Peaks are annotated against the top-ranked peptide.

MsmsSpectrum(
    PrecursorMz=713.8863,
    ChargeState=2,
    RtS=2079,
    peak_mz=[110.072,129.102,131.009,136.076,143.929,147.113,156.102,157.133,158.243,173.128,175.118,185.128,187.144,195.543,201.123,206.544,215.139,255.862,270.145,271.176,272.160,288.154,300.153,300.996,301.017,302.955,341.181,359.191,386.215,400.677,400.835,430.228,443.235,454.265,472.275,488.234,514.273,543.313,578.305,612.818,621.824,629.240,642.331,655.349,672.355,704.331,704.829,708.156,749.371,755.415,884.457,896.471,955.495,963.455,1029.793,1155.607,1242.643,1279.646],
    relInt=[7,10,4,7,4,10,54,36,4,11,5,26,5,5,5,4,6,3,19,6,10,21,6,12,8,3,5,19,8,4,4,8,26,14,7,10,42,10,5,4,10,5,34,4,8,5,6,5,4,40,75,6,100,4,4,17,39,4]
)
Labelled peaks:
157.13 → a2
173.13 → internal-IS-CO
175.12 → y1
185.13 → b2
201.12 → internal-IS
270.15 → internal-SK(+72.02)-H2O
272.16 → b3
288.15 → internal-SK(+72.02)
341.18 → internal-SK(+72.02)A-H2O
359.19 → internal-SK(+72.02)A
386.22 → y4
443.24 → y5
454.27 → b4-H2O
472.28 → b4
488.23 → internal-SK(+72.02)AE
514.27 → y6
543.31 → b5
578.31 → b12 2+
612.82 → y12-H2O 2+
621.82 → y12 2+
642.33 → y7
672.36 → b6
755.42 → y8
884.46 → y9
896.47 → b8-NH3
955.50 → y10
1155.61 → b12
1242.64 → y12
Sequence: AISK(+72.02)AELQAGGGPR (90%)
Explained intensity: 74% | Bonds covered: 11 of 13 | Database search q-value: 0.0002 | Protein: Heterogeneous nuclear ribonucleoprotein 87F isoform X1 (LOC113207835, A0A9C6U863) | Measured neutral mass: 1425.758 Da

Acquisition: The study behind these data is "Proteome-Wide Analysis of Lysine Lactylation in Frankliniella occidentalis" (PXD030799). The sample derives from Frankliniella sp. BIOUG14947-G11. Sample conditions: material: whole insect; extract: anti-lactyllysine immunoaffinity enrichment. Digestion: trypsin. The peptide ions were fragmented by HCD; the mass spectrometer was Q Exactive HF.